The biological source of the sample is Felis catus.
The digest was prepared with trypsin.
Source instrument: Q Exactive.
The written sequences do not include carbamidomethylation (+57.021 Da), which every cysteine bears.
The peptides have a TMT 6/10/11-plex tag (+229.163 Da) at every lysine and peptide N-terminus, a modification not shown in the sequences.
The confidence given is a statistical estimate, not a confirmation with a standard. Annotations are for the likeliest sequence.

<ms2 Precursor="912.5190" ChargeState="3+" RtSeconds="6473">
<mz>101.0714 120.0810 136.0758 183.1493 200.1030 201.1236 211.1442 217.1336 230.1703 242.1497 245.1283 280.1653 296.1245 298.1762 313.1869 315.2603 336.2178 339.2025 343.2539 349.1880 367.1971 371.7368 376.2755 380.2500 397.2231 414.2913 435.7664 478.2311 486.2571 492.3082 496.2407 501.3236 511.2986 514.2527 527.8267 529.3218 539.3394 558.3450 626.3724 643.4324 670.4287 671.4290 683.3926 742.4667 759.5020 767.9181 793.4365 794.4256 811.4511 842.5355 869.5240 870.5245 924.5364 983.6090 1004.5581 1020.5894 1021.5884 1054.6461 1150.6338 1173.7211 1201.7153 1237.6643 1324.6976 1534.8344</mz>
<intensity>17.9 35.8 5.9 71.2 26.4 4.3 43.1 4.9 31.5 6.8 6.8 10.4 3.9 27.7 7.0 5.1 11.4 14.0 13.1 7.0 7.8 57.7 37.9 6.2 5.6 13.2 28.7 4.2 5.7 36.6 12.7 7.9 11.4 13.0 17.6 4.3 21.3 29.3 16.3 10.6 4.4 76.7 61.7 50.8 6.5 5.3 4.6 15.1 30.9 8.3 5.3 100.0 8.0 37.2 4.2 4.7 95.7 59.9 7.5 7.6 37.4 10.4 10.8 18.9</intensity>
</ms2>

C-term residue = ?
K (lysine).

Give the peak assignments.
imm. Q = 101.0714 | imm. F = 120.0810 | imm. Y = 136.0758 | internal PL-CO = 183.1493 | internal AQ = 200.1030 | internal LS = 201.1236 | internal PL = 211.1442 | internal FP-CO = 217.1336 | tag ion = 230.1703 | internal QL = 242.1497 | internal FP = 245.1283 | internal PLS-H2O = 280.1653 | internal PLS = 298.1762 | internal LAQ = 313.1869 | a1 = 315.2603 | internal PIQ = 339.2025 | b1 = 343.2539 | y1 = 376.2755 | y5-H2O++ = 397.2231 | b2 = 414.2913 | b3 = 501.3236 | y7++ = 511.2986 | internal PLSSE = 514.2527 | y2 = 539.3394 | b4 = 558.3450 | y3 = 626.3724 | a5 = 643.4324 | b5 = 671.4290 | y4 = 683.3926 | b6 = 742.4667 | y12++ = 767.9181 | y5-H2O = 793.4365 | y5-NH3 = 794.4256 | y5 = 811.4511 | a7 = 842.5355 | b7 = 870.5245 | y6 = 924.5364 | b8 = 983.6090 | y7-NH3 = 1004.5581 | y7 = 1021.5884 | b9 = 1054.6461 | y8 = 1150.6338 | a10 = 1173.7211 | b10 = 1201.7153 | y9 = 1237.6643 | y10 = 1324.6976 | y12 = 1534.8344

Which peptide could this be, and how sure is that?
* LASGLAQLAFPLSSEPIQGSYK - very high

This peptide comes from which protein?
Alpha-2-macroglobulin (A2M, A0ABI7YCN6), residues 172 to 193.

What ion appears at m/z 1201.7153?
m/z 1201.7153 is due to b10, that is, the first 10 residues (LASGLAQLAF), charge 1+.

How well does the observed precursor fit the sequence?
A theoretical m/z of 912.5176 puts the error at +1.5 ppm.